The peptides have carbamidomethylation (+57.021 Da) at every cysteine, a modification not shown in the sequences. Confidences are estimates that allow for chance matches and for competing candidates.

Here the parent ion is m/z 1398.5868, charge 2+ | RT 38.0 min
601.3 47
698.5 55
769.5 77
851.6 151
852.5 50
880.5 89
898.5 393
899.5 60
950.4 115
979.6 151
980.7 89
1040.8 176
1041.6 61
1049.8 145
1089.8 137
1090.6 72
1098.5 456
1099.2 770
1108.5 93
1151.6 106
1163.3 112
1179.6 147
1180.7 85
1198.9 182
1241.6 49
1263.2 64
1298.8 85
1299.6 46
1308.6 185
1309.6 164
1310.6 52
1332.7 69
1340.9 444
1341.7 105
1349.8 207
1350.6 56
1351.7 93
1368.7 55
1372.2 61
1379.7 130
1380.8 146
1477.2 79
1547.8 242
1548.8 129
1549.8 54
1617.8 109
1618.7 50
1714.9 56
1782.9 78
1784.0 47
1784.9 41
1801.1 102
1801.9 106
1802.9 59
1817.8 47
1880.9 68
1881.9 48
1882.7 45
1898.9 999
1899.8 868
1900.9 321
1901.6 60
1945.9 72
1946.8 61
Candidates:
#1 EAAEAEPAEPSS(ph)PAAEAEGASASSTSSPK	moderate
#2 EAAEAEPAEPS(ph)SPAAEAEGASASSTSSPK	very weak
The peaks do not settle the modification site.
Protein match: Myristoylated alanine-rich C-kinase substrate (Marcks, P26645)
Location: 102-130
Organism: Mus musculus
Interpreted peaks, taking the likeliest candidate:
601.3  b6
698.5  b7
769.5  b8
851.6  y9
880.5  b9-H2O
898.5  b9
899.5  b9 13C
950.4  y20 2+
979.6  y11
980.7  y11 13C
1089.8  y23-H2O 2+
1090.6  y12-H2O
1098.5  y23 2+
1108.5  y12
1151.6  b12-H3PO4
1163.3  y24 2+
1179.6  y13
1180.7  y13 13C
1198.9  y25 2+
1263.2  y26 2+
1298.8  y27 2+
1308.6  y14
1309.6  y14 13C
1349.8  parent-H3PO4 2+
1379.7  y15
1547.8  y17
1548.8  y17 13C
1617.8  b16
1618.7  b16 13C
1714.9  y18
1801.1  y20-H3PO4
1817.8  b18
1880.9  y20-H2O
1898.9  y20
1899.8  y20 13C
1945.9  b20
1946.8  b20 13C

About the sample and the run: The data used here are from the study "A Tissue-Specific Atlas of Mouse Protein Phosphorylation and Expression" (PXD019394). Species: Mus musculus. Sample conditions: run type: fraction series; material: brain; extract: whole proteome, in-gel tryptic digest; fraction: 7. Proteolysis was carried out with trypsin. Measured on LTQ Orbitrap (CID). Expect fragment mass errors of up to 0.5 m/z.